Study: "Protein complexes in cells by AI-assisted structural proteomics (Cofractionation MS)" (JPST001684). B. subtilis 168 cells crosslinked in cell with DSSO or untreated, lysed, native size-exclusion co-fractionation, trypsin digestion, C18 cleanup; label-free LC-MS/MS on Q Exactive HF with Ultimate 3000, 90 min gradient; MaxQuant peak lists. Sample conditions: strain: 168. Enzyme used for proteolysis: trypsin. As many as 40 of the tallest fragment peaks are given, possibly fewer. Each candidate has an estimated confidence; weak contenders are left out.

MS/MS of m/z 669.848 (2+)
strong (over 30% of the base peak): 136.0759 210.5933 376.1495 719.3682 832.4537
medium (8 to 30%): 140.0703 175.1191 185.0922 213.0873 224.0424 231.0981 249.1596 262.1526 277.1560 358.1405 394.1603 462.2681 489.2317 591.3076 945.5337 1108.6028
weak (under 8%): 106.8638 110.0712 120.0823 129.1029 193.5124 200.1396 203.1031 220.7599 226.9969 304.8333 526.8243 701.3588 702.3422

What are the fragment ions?
175.1191,y1 +R
262.1526,y2 +S
462.2681,y4 +TV
591.3076,y5 +E
719.3682,y6 +Q
832.4537,y7 +L
945.5337,y8 +L
1108.6028,y9 +Y
231.0981,b2 +ET
394.1603,b3 +Y
701.3588,y6-H2O
702.3422,y6-NH3
213.0873,b2-H2O
376.1495,b3-H2O
489.2317,b4-H2O
203.1031,a2
249.1596,int(YL-CO)
277.1560,int(YL)
136.0759,imm(Y)

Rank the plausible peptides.
ETYLLQETVSR
Reliability: 99%
Also possible: none in contention